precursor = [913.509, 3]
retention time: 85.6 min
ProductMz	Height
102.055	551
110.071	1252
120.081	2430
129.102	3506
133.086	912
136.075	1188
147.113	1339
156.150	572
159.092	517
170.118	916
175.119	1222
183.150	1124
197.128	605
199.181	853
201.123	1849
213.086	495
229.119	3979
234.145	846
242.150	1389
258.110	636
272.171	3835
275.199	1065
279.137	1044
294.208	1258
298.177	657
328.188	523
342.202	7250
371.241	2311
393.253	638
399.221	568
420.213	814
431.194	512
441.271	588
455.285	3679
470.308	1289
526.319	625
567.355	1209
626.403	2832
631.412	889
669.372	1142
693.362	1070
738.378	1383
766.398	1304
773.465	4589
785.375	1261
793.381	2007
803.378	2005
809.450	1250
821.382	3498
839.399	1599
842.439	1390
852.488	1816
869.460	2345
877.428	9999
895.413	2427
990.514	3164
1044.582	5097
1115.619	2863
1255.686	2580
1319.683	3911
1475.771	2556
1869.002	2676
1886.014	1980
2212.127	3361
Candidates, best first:
#1 DLLLLDVAPLSLGVGM(ox)AGDVFGVVVPR - firm, 99%
Mods: oxidation on M16
Chemical formula: C125H208N30O36S
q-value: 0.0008
Observed mass: 2737.505 Da
Residues the ladder does not order: D1-L2, L5-A8, P9-L12, G13-V14, G15-M16, G18-V20, G22-V23
Peak labels:
  342.202 b3
  1044.582 y10
  773.465 y7
  229.119 b2
  1319.683 y13
  272.171 y2
  455.285 b4
  1115.619 y11
  626.403 y6
  1869.002 y19-NH3
  1255.686 y25(2+)
  1475.771 y15
  120.081 imm(F)
  371.241 y3
  1886.014 y19
  201.123 a2
  738.378 y15(2+)
  470.308 y4
  175.119 y1
  298.177 int. PLS
  197.128 int. VP
  441.271 int. LLDV
  399.221 int. LDVA
  328.188 int. LDV

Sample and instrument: Digestion of the proteins employed trypsin.